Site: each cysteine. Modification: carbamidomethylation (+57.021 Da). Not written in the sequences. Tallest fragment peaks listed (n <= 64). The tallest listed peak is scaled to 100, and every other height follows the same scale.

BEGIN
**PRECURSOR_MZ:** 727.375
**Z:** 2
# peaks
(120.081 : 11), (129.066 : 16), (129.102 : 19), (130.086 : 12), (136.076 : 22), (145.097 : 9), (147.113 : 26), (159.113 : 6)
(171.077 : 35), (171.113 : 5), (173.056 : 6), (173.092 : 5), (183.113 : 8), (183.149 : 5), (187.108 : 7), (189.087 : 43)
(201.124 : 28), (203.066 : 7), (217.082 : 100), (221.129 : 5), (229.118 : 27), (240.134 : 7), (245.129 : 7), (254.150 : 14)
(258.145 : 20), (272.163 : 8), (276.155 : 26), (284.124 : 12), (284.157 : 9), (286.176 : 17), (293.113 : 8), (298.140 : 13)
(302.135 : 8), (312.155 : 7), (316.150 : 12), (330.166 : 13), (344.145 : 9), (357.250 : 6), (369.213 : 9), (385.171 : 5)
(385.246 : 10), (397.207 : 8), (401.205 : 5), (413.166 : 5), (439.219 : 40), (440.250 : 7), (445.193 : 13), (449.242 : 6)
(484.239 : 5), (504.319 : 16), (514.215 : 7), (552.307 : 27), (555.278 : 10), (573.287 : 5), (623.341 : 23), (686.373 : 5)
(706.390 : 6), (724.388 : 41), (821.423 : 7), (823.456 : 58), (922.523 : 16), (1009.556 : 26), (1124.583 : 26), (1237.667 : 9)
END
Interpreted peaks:
147.113,y1
276.155,y2
439.219,y3
552.307,y4
623.341,y5
724.388,y6
823.456,y7
922.523,y8
1009.556,y9
1124.583,y10
1237.667,y11
217.082,b2
330.166,b3
445.193,b4
129.102,y1-H2O
130.086,y1-NH3
258.145,y2-H2O
312.155,b3-H2O
514.215,b5-H2O
189.087,a2
145.097,internal TA-CO
159.113,internal SV-CO
173.092,internal TA
183.113,internal VT-H2O
187.108,internal SV
201.124,internal VT
203.066,internal DS
229.118,internal DL
254.150,internal VTA-H2O
272.163,internal VTA
284.124,internal DSV-H2O
286.176,internal SVV
293.113,internal YE
298.140,internal LDS-H2O
302.135,internal DSV
316.150,internal LDS
344.145,internal DLD
385.246,internal VTAL
401.205,internal DSVV
449.242,internal TALY
136.076,imm(Y)
Suggested sequence: TDLDSVVTALYEK
Match confidence: 0.99
PTMs: none | Chemical formula: C64H104N14O24 | Calculated mass: 1452.7348 Da | Explained intensity: 80% | Observed mass: 1452.735 Da | Order not shown by the fragments: T1-D2

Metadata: The study's record names Spodoptera frugiperda and Trichoplusia ni. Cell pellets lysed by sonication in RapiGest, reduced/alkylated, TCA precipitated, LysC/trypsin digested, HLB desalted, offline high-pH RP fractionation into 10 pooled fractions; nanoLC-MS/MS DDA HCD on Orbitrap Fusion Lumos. Sample details: strain: Sf21; material: cells; extract: tryptic peptides, high pH reversed-phase prefractionated; method: MaxQuant Andromeda peak list, HCD FTMS. Proteolysis: trypsin. These are deconvoluted peaks, so an ion of higher charge, the precursor included, can appear at its 1+ m/z.